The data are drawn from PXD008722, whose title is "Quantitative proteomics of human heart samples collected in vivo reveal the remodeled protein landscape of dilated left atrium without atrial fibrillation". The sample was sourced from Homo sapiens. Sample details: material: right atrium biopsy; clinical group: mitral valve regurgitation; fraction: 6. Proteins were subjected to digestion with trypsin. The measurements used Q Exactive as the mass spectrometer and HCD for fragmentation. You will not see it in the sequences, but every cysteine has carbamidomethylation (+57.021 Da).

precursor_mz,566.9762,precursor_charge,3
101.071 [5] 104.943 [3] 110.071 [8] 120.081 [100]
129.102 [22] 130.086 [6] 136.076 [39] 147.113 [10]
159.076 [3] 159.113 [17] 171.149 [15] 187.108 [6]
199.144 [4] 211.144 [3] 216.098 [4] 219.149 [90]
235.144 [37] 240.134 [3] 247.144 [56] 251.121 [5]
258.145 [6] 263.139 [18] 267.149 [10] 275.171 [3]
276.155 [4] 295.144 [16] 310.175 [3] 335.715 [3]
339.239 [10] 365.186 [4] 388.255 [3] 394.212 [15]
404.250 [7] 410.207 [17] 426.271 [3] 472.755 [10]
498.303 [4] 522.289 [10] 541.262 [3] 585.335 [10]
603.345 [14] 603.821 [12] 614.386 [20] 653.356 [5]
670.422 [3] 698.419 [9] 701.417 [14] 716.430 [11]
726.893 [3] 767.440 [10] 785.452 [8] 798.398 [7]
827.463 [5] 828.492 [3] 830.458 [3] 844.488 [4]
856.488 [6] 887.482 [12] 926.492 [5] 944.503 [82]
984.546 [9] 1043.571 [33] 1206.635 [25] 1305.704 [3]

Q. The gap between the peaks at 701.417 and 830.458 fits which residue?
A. Subtraction gives 129.041, which matches the residue mass of glutamate (E) (129.043).

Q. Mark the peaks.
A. {"y1 +K": 147.113, "y2 +E": 276.155, "y3 +K": 404.250, "y5 +PL": 614.386, "y6 +S": 701.417, "y7 +E": 830.458, "y8 +G": 887.482, "y9 +G": 944.503, "y9^2+": 472.755, "y10 +V": 1043.571, "y10^2+": 522.289, "y11 +Y": 1206.635, "y11^2+": 603.821, "y12 +V": 1305.704, "y12^2+": 653.356, "y13^2+ +F": 726.893, "b2 +VF": 247.144, "b3 +F": 394.212, "y1-H2O": 129.102, "y1-NH3": 130.086, "y2-H2O": 258.145, "y9-H2O": 926.492, "a2": 219.149, "int PL": 211.144, "int VY-CO": 235.144, "int VY": 263.139, "int FF-CO": 267.149, "int FF": 295.144, "int PLK": 339.239, "int FVY": 410.207, "int SPLK": 426.271, "imm. F": 120.081, "imm. Y": 136.076}

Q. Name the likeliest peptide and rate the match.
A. VFFVYVGGESPLKEK
Estimated confidence: 99%
Likely also present: IRIDSLSAQLSQLQK [z=3] - y2 275.171, y3 388.255, b4 498.303, b5 585.335, y5 603.345, b6 698.419, y6 716.430, b7 785.452, y7 844.488, b8 856.488, b9 984.546